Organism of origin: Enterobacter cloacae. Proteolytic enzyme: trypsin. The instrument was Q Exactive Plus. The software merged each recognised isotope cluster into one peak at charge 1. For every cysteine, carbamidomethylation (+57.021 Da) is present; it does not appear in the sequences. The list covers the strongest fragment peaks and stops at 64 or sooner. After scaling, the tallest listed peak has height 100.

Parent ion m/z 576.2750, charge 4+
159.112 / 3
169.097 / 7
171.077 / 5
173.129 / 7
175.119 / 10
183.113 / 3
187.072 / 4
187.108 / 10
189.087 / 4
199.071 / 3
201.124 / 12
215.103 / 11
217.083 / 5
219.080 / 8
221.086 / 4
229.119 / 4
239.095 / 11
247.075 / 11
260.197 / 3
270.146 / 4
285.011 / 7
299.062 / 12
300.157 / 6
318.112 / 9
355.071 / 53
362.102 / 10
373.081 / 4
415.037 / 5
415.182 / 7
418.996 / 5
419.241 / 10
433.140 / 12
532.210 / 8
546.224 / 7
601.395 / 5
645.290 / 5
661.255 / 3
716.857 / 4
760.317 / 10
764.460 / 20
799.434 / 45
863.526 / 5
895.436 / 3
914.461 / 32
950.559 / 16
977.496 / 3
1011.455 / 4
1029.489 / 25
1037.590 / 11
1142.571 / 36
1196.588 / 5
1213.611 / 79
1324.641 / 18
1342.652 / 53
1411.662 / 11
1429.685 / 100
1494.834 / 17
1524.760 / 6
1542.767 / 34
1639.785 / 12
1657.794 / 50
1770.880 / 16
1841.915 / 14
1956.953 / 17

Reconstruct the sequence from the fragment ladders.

Given a precursor m/z of 576.2750 and a charge of 4+, the neutral mass equals 2301.071 Da.

The y ions, taken from the C-terminus, build up from water plus a proton (19.018):
y1 175.119: +156.101 = R
y3 419.241: +244.122 = possibly F + P, or L/I + M
y? 799.434: +380.193 = an open gap
y? 914.461: +115.027 = D
y? 1029.489: +115.028 = D
y? 1142.571: +113.082 = L/I
y? 1213.611: +71.040 = A
y? 1342.652: +129.041 = E
y? 1429.685: +87.033 = S
y? 1542.767: +113.082 = L/I
y? 1657.794: +115.027 = D
y? 1770.880: +113.086 = L/I
y? 1841.915: +71.035 = A
y? 1956.953: +115.038 = D
Beyond the last y ion, up to the whole peptide (MH+): 345.13 = an open gap

Series: b; read from: N-terminus; start: a proton (1.007):
b2 215.103: +214.096 = possibly D + V
b? 532.210: +317.107 = possibly M + W
b? 645.290: +113.080 = L/I
b? 760.317: +115.027 = D

Joining the ladders at b 215.103 and y 1956.953: 131.03 = M

Result: (214.096 Da)MDALDLSEALDD(380.193 Da)(244.122 Da)R, incomplete where a mass is shown. Leu and Ile weigh the same, so both are written L.

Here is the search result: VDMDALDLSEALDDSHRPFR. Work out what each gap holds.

The gap of 214.096 is VD, calculated 214.095.
The gap of 380.193 is SHR, calculated 380.192.
The gap of 244.122 is PF, calculated 244.121.
The whole peptide comes to 2301.070 Da, against 2301.071 measured.

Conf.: very strong
Labelled peaks:
- int. LS-CO, 173.129
- y1, 175.119
- int. LS-H2O, 183.113
- int. DA, 187.072
- a2, 187.108
- int. SE-CO, 189.087
- int. SE-H2O, 199.071
- int. LS, 201.124
- b2, 215.103
- int. SE, 217.083
- int. DM-CO, 219.080
- int. LD, 229.119
- int. DM, 247.075
- int. DAL, 300.157
- int. MDA, 318.112
- int. DMD, 362.102
- int. DALD, 415.182
- y3, 419.241
- int. DMDA, 433.140
- b5, 532.210
- b6, 645.290
- b7, 760.317
- y6, 799.434
- y7, 914.461
- y8, 1029.489
- y9, 1142.571
- y10-NH3, 1196.588
- y10, 1213.611
- y11-H2O, 1324.641
- y11, 1342.652
- y12-H2O, 1411.662
- y12, 1429.685
- y13-H2O, 1524.760
- y13, 1542.767
- y14-H2O, 1639.785
- y14, 1657.794
- y15, 1770.880
- y16, 1841.915
- y17, 1956.953